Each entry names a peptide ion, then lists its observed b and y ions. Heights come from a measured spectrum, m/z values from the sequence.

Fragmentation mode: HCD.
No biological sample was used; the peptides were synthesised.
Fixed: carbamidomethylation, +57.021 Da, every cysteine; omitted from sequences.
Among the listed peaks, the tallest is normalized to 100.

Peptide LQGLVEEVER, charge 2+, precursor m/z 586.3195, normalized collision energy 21
175.12 3 y(1)
242.15 68 b(2)
299.17 13 b(3)
304.16 3 y(2)
403.23 3 y(3)
412.26 18 b(4)
465.75 1 y(8)^2+
511.32 11 b(5)
529.78 16 y(9)^2+
532.27 7 y(4)
640.37 3 b(6)
661.32 30 y(5)
760.38 42 y(6)
769.41 2 b(7)
868.48 2 b(8)
873.47 8 y(7)
930.49 100 y(8)
997.52 1 b(9)
1058.55 1 y(9)

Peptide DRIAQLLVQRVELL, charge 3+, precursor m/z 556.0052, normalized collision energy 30
132.10 19 y(1)
245.19 13 y(2)
292.66 7 b(5)^2+
349.20 8 b(6)^2+
385.22 2 b(3)
405.75 4 b(7)^2+
428.77 2 y(7)^2+
456.26 5 b(4)
584.32 32 b(5)
597.36 12 b(10)^2+
629.40 6 y(5)
646.89 8 b(11)^2+
697.40 60 b(6)
711.41 100 b(12)^2+
757.46 28 y(6)
767.96 40 b(13)^2+
810.48 20 b(7)
856.53 43 y(7)
909.55 2 b(8)
969.61 8 y(8)
1082.69 2 y(9)

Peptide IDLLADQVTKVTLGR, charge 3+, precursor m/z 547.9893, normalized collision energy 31
175.12 3 y(1)
229.12 49 b(2)
232.14 4 y(2)
342.20 28 b(3)
345.22 4 y(3)
387.75 1 y(7)^2+
437.28 2 y(8)^2+
446.27 14 y(4)
455.29 1 b(4)
501.31 14 y(9)^2+
545.34 14 y(5)
558.82 24 y(10)^2+
594.34 100 y(11)^2+
650.88 69 y(12)^2+
673.44 8 y(6)
707.42 62 y(13)^2+
764.94 52 y(14)^2+
774.48 24 y(7)
873.55 9 y(8)
1001.61 4 y(9)
1116.64 5 y(10)
1187.67 5 y(11)

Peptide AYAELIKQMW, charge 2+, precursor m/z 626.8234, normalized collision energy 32
205.10 60 y(1)
235.11 100 b(2)
306.14 36 b(3)
336.14 14 y(2)
435.19 20 b(4)
464.20 9 y(3)
548.27 21 b(5)
592.29 52 y(4)
661.36 13 b(6)
705.38 25 y(5)
789.45 2 b(7)
818.46 16 y(6)
917.51 25 b(8)
947.50 14 y(7)
1018.54 16 y(8)
1048.55 9 b(9)

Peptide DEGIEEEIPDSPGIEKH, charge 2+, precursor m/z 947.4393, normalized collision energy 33
156.08 37 y(1)
245.08 37 b(2)
284.17 10 y(2)
302.10 100 b(3)
413.21 16 y(3)
415.18 20 b(4)
490.25 4 y(9)^2+
526.30 10 y(4)
544.22 14 b(5)
583.32 6 y(5)
673.27 12 b(6)
680.37 35 y(6)
740.35 2 y(13)^2+
767.40 36 y(7)
802.31 18 b(7)
825.40 9 y(15)^2+
882.43 5 y(8)
915.39 4 b(8)
979.48 88 y(9)
1092.57 12 y(10)
1221.61 5 y(11)
1350.65 4 y(12)
1479.70 3 y(13)

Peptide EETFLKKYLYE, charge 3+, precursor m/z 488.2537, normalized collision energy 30
148.06 100 y(1)
259.09 4 b(2)
311.12 34 y(2)
422.23 8 y(6)^2+
478.78 30 y(7)^2+
552.31 40 y(8)^2+
602.83 80 y(9)^2+
658.35 15 b(10)^2+
667.36 11 y(10)^2+
715.37 9 y(5)
843.46 16 y(6)
956.55 12 y(7)

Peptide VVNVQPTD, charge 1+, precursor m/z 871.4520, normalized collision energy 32
199.14 16 b(2)
235.09 13 y(2)
313.19 100 b(3)
332.15 33 y(3)
412.26 40 b(4)
460.20 6 y(4)
540.31 6 b(5)

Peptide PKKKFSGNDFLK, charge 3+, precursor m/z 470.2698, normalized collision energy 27
147.11 48 y(1)
226.15 20 b(2)
241.68 7 b(4)^2+
260.20 9 y(2)
315.21 18 b(5)^2+
354.25 3 b(3)
358.73 10 b(6)^2+
387.24 4 b(7)^2+
390.70 2 y(7)^2+
407.27 24 y(3)
444.26 4 b(8)^2+
482.34 3 b(4)
501.77 61 b(9)^2+
522.29 5 y(4)
528.28 16 y(9)^2+
575.31 70 b(10)^2+
592.33 100 y(10)^2+
629.41 2 b(5)
631.85 89 b(11)^2+
636.34 7 y(5)
656.37 99 y(11)^2+
693.36 19 y(6)
716.45 2 b(6)
780.39 25 y(7)
927.46 20 y(8)
1002.54 3 b(9)
1055.55 10 y(9)
1149.61 6 b(10)

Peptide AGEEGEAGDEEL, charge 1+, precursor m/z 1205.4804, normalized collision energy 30
258.11 90 b(3)
387.15 90 b(4)
444.17 62 b(5)
573.22 100 b(6)
633.27 58 y(6)
644.25 78 b(7)
816.30 53 b(9)
945.34 43 b(10)

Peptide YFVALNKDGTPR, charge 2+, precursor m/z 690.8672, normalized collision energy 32
175.12 4 y(1)
272.17 12 y(2)
311.14 100 b(2)
337.19 1 y(6)^2+
373.22 2 y(3)
394.21 6 y(7)^2+
410.21 33 b(3)
430.24 49 y(4)
450.75 10 y(8)^2+
481.24 13 b(4)
486.27 29 y(9)^2+
535.80 38 y(10)^2+
545.27 25 y(5)
594.33 3 b(5)
609.34 20 y(11)^2+
673.36 23 y(6)
787.41 57 y(7)
900.49 47 y(8)
951.49 4 b(8)
971.53 74 y(9)
1070.60 44 y(10)
1217.66 3 y(11)

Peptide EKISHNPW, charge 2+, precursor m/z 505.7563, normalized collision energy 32
205.10 13 y(1)
258.14 3 b(2)
302.15 100 y(2)
355.19 5 b(6)^2+
371.23 8 b(3)
403.71 2 b(7)^2+
416.19 9 y(3)
441.24 7 y(7)^2+
553.25 5 y(4)
595.32 7 b(5)
640.28 12 y(5)
709.36 19 b(6)
753.37 14 y(6)
806.42 3 b(7)

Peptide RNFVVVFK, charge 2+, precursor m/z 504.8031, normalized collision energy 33
147.11 61 y(1)
259.15 8 b(4)^2+
294.18 56 y(2)
308.68 3 b(5)^2+
358.22 3 b(6)^2+
393.25 9 y(3)
418.22 9 b(3)
517.29 30 b(4)
616.36 93 b(5)
715.42 100 b(6)
862.49 30 b(7)

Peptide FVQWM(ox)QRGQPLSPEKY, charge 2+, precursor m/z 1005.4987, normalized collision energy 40
182.08 3 y(1)
247.14 29 b(2)
310.18 100 y(2)
375.20 47 b(3)
439.22 11 y(3)
525.25 2 b(8)^2+
536.27 47 y(4)
561.28 10 b(4)
589.28 2 b(9)^2+
623.30 18 y(5)
708.32 2 b(5)
833.44 13 y(7)
1018.52 5 y(9)
1174.62 3 y(10)
1177.56 11 b(9)
1302.68 4 y(11)
1474.73 2 b(12)
1571.78 8 b(13)

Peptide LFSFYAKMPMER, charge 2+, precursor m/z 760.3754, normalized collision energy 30
175.12 29 y(1)
261.16 48 b(2)
348.19 39 b(3)
513.25 22 y(8)^2+
532.25 70 y(4)
586.78 39 y(9)^2+
630.30 100 y(10)^2+
663.30 68 y(5)
703.83 51 y(11)^2+
791.39 73 y(6)
862.43 100 y(7)
988.50 7 b(8)
1025.49 85 y(8)
1172.56 21 y(9)
1259.59 59 y(10)